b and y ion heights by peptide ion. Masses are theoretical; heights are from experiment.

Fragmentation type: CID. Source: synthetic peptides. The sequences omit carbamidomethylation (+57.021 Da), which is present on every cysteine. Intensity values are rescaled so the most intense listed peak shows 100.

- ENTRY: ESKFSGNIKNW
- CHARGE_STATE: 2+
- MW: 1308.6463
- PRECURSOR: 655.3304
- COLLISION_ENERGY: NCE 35
mz,Int. [%],Ion
319.14,62.50,y2
409.71,37.50,y7^2+
447.24,50.00,y3
492.25,25.00,b4
547.29,75.00,y9^2+
553.29,100.00,b10^2+
560.32,12.50,y4
579.28,25.00,b5
590.81,75.00,y10^2+
636.30,12.50,b6
731.38,25.00,y6
750.34,25.00,b7
818.42,62.50,y7
863.43,25.00,b8
965.48,50.00,y8
991.52,87.50,b9
//

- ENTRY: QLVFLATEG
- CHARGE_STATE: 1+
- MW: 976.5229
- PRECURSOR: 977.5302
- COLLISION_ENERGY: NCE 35
mz,Int. [%],Ion
488.29,3.08,b4
490.25,3.08,y5
601.37,20.00,b5
637.32,6.15,y6
672.41,32.30,b6
773.46,23.07,b7
902.50,100.00,b8
//

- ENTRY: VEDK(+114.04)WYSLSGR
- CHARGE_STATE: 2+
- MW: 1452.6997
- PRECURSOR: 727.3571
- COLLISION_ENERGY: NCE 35
mz,Int. [%],Ion
229.12,3.00,b2
232.14,7.00,y2
319.17,30.00,y3
341.68,1.00,y6^2+
344.15,4.00,b3
386.68,2.00,b5^2+
432.26,21.00,y4
468.22,13.00,b6^2+
511.73,1.00,b7^2+
519.29,85.99,y5
555.79,24.00,y8^2+
568.27,5.00,b8^2+
586.28,24.00,b4
611.79,3.00,b9^2+
613.30,77.98,y9^2+
640.30,18.01,b10^2+
677.82,11.00,y10^2+
682.35,100.00,y6
772.36,37.01,b5
868.43,77.00,y7
935.43,43.99,b6
1022.46,11.00,b7
1110.57,10.00,y8
1135.54,21.00,b8
1222.57,9.00,b9
1225.60,16.00,y9
1279.60,2.00,b10
//

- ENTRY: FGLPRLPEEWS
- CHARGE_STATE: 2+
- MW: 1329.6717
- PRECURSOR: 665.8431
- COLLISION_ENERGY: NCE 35
mz,Int. [%],Ion
205.10,8.00,b2
292.13,18.01,y2
318.18,17.00,b3
391.24,1.00,b7^2+
415.23,2.00,b4
421.17,3.00,y3
455.76,3.00,b8^2+
458.73,2.00,y7^2+
507.26,37.99,y8^2+
520.28,15.00,b9^2+
550.21,3.00,y4
563.80,29.00,y9^2+
571.34,20.00,b5
592.31,21.00,y10^2+
613.32,100.00,b10^2+
647.27,52.98,y5
684.42,64.01,b6
760.35,9.00,y6
781.47,5.00,b7
910.51,22.00,b8
916.45,2.00,y7
1013.51,68.02,y8
1039.56,46.00,b9
1183.61,25.00,y10
//

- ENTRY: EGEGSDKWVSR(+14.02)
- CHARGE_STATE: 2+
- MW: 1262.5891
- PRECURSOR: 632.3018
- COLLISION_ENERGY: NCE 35
mz,Int. [%],Ion
187.07,3.00,b2
189.13,9.00,y1
276.17,12.00,y2
316.11,4.00,b3
345.21,9.00,y5^2+
352.15,2.00,b7^2+
373.14,7.00,b4
375.24,29.00,y3
402.72,4.00,y6^2+
445.19,4.00,b8^2+
446.24,9.00,y7^2+
460.17,6.00,b5
474.75,62.01,y8^2+
494.72,5.00,b9^2+
538.24,6.00,b10^2+
539.27,26.00,y9^2+
561.31,58.01,y4
567.78,100.00,y10^2+
575.19,66.99,b6
689.41,40.99,y5
703.29,4.00,b7
804.44,15.00,y6
889.37,15.00,b8
891.47,11.00,y7
948.49,18.99,y8
988.44,10.00,b9
1075.47,13.00,b10
1134.55,3.00,y10
//

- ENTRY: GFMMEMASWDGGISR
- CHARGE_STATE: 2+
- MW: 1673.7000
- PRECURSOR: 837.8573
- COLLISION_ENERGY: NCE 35
mz,Int. [%],Ion
262.15,5.00,y2
336.14,5.00,b3
375.24,4.00,y3
432.26,4.00,y4
439.21,2.00,y8^2+
467.18,3.00,b4
474.73,2.00,y9^2+
489.28,23.00,y5
596.22,11.00,b5
604.30,56.01,y6
670.29,8.00,y12^2+
727.26,26.00,b6
735.81,18.99,y13^2+
790.38,100.00,y7
798.30,46.00,b7
809.35,21.00,y14^2+
877.42,77.98,y8
885.33,50.00,b8
948.45,43.99,y9
1071.41,29.00,b9
1079.49,37.01,y10
1186.44,12.00,b10
1208.54,17.00,y11
1243.46,4.00,b11
1300.48,5.00,b12
1339.58,8.00,y12
1413.56,10.00,b13
1500.60,5.00,b14
//

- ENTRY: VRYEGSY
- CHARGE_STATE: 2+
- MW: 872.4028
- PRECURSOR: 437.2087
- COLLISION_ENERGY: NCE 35
mz,Int. [%],Ion
182.08,56.01,y1
256.18,9.00,b2
269.11,13.00,y2
326.13,10.00,y3
346.67,6.00,b6^2+
419.24,28.00,b3
455.18,2.00,y4
548.28,25.00,b4
605.30,18.99,b5
618.24,11.00,y5
692.34,100.00,b6
774.34,2.00,y6
//

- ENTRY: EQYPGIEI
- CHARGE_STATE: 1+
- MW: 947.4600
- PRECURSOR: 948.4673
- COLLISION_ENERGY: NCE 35
mz,Int. [%],Ion
431.25,1.00,y4
528.30,100.00,y5
688.33,23.00,b6
691.37,32.01,y6
817.37,25.00,b7
//

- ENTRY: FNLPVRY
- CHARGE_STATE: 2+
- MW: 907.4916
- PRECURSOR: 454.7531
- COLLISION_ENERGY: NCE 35
mz,Int. [%],Ion
182.08,9.00,y1
262.12,62.99,b2
267.66,1.00,y4^2+
324.20,5.00,y5^2+
338.18,7.00,y2
364.22,5.00,b6^2+
375.20,37.99,b3
437.25,12.00,y3
534.30,100.00,y4
571.32,2.00,b5
647.39,38.99,y5
727.42,14.00,b6
761.43,2.00,y6
//

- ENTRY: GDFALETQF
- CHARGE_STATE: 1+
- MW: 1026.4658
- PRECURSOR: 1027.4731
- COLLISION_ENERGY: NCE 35
mz,Int. [%],Ion
391.16,2.00,b4
395.19,5.00,y3
504.25,11.00,b5
524.24,10.00,y4
633.29,49.00,b6
637.32,12.00,y5
708.36,5.00,y6
734.34,49.00,b7
855.42,4.00,y7
862.39,100.00,b8
//

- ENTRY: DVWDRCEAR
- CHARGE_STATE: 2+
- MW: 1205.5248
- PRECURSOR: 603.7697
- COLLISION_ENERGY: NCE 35
mz,Int. [%],Ion
175.12,4.00,y1
215.10,1.00,b2
246.16,20.00,y2
346.17,64.99,y5^2+
375.20,4.00,y3
401.18,3.00,b3
403.68,1.00,y6^2+
496.72,8.00,y7^2+
516.21,2.00,b4
535.23,10.00,y4
546.26,100.00,y8^2+
672.31,4.00,b5
691.33,2.00,y5
832.34,3.00,b6
961.38,24.00,b7
1032.42,12.00,b8
//

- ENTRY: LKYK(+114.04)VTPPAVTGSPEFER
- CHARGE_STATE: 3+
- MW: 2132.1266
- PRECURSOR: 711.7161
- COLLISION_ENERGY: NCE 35
mz,Int. [%],Ion
226.12,1.00,y3^2+
242.19,6.00,b2
304.16,2.00,y2
324.20,1.00,b4^2+
339.17,10.00,y5^2+
373.73,5.00,b5^2+
382.68,3.00,y6^2+
405.25,2.00,b3
411.19,2.00,y7^2+
424.26,3.00,b6^2+
451.23,7.00,y3
461.72,11.00,y8^2+
472.78,8.00,b7^2+
511.25,4.00,y9^2+
521.31,10.00,b8^2+
546.77,4.00,y10^2+
556.83,28.00,b9^2+
580.27,6.00,y4
595.30,7.00,y11^2+
606.36,100.00,b10^2+
643.82,81.98,y12^2+
647.39,13.00,b4
656.88,50.98,b11^2+
677.33,66.99,y5
685.40,50.98,b12^2+
694.35,41.99,y13^2+
728.91,54.98,b13^2+
743.88,3.00,y14^2+
746.46,15.00,b5
764.36,30.00,y6
821.38,68.99,y7
841.96,4.00,b15^2+
847.50,62.99,b6
915.49,5.00,b16^2+
922.43,54.00,y8
944.56,3.00,b7
946.48,18.01,y16^2+
980.01,5.00,b17^2+
1010.53,2.00,y17^2+
1021.49,10.00,y9
1041.61,1.00,b8
1092.53,5.00,y10
1112.65,6.00,b9
1189.58,5.00,y11
1211.71,6.00,b10
1286.64,1.00,y12
//

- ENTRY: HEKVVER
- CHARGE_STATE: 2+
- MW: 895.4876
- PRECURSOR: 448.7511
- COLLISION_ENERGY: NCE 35
mz,Int. [%],Ion
175.12,15.00,y1
267.11,54.98,b2
304.16,4.00,y2
315.70,1.00,y5^2+
361.70,1.00,b6^2+
380.22,6.00,y6^2+
395.20,5.00,b3
403.23,13.00,y3
494.27,2.00,b4
502.30,31.01,y4
593.34,3.00,b5
630.39,100.00,y5
722.38,11.00,b6
759.44,38.99,y6
//